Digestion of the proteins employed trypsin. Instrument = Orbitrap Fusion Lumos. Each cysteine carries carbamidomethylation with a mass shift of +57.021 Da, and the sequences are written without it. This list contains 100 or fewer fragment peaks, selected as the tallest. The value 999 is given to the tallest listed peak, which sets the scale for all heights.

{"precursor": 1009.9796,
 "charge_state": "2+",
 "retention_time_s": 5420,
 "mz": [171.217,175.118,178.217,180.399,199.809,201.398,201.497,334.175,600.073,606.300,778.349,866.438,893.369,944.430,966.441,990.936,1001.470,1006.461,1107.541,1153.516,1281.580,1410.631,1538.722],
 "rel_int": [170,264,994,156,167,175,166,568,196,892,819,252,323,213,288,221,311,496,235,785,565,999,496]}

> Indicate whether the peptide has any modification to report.
The answer is no.

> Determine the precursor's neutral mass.
Neutral mass = 2 × (m/z − 1.00728) = 2017.945 Da.

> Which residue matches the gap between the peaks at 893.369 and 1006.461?
A gap of 113.092 fits leucine or isoleucine (L/I), residue mass 113.084.

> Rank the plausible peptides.
AVYFKEQFLDGDGWTSR
P(correct): 99%

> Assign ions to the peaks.
175.12 (y1 +R) | 606.30 (y5) | 778.35 (y7 +GD) | 893.37 (y8 +D) | 1006.46 (y9 +L) | 1153.52 (y10 +F) | 1281.58 (y11 +Q) | 1410.63 (y12 +E) | 1538.72 (y13 +K) | 334.18 (b3 +AVY) | 866.44 (b7) | 1001.47 (precursor-NH3²⁺)

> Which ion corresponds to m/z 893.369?
m/z 893.369: y8, the last 8 residues (DGDGWTSR), charge 1+.

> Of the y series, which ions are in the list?
y1, y5, y7, y8, y9, y10, y11, y12 and y13.

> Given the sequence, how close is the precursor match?
Taking 1009.9840 as the calculated m/z, the error equals -4.3 ppm.

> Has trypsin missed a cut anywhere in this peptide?
Missed sites: 1, after K5.